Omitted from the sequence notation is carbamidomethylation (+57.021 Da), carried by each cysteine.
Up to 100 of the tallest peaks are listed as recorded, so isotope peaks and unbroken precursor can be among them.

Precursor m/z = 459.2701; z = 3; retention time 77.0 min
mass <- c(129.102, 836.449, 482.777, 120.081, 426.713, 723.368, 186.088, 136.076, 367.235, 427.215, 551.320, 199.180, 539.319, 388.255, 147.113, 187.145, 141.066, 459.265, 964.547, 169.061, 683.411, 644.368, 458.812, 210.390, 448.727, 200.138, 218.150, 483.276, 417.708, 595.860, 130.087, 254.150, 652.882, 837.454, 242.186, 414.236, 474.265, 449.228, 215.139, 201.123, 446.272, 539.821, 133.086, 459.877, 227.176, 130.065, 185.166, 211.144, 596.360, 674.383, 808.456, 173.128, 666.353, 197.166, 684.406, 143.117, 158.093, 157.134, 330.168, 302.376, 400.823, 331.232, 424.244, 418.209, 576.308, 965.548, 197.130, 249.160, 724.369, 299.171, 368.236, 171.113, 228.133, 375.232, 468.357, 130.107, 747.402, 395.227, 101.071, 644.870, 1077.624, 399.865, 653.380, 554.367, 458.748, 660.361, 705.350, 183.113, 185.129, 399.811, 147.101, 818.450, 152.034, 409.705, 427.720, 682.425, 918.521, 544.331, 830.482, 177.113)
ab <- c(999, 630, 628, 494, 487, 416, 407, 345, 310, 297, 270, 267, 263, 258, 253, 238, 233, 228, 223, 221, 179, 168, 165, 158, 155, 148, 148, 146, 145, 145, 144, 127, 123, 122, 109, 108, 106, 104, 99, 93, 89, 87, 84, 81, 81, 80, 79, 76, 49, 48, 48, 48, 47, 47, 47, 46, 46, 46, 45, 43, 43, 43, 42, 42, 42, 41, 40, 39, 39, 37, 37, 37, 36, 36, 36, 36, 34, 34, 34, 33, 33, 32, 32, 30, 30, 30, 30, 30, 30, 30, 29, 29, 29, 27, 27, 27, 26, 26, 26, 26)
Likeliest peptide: ANLIKLGDYGLAK
Conf.: 0.99
Formula: C63H106N16O18 | Error: +1.0 ppm | Protein: Serine/threonine-protein kinase Nek9 (NEK9, Q8TD19) | Protein positions: 187-199 | Measured neutral mass: 1374.788 Da
Fragment annotation: 147.113 y_1; 218.150 y_2; 331.232 y_3; 388.255 y_4; 551.320 y_5; 723.368 y_7; 836.449 y_8; 964.547 y_9; 482.777 y_9²⁺; 1077.624 y_10; 539.319 y_10²⁺; 595.860 y_11²⁺; 652.882 y_12²⁺; 186.088 b_2; 299.171 b_3; 129.102 y_1-H2O; 130.087 y_1-NH3; 200.138 y_2-H2O; 201.123 y_2-NH3; 474.265 y_9-NH3²⁺; 644.368 y_12-NH3²⁺; 169.061 b_2-NH3; 395.227 b_4-NH3; 808.456 b_8-NH3; 158.093 a_2; 143.117 int LG-CO; 157.134 int LA-CO; 171.113 int LG; 185.129 int LA; 199.180 int LI-CO; 227.176 int LI; 228.133 int NL; 242.186 int IK; 414.236 int KLGD; 468.357 int LIKL; 136.076 imm. Y; 130.107 y_1-H2O iso1; 483.276 y_9²⁺ iso1; 539.821 y_10²⁺ iso1; 596.360 y_11²⁺ iso1; 644.870 y_12-NH3²⁺ iso1; 653.380 y_12²⁺ iso1; 724.369 y_7 iso1; 837.454 y_8 iso1; 965.548 y_9 iso1

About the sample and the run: The sample originates from Homo sapiens. Sample details: material: cultured breast cancer cells. The digestion used trypsin. Peptides were fragmented with HCD.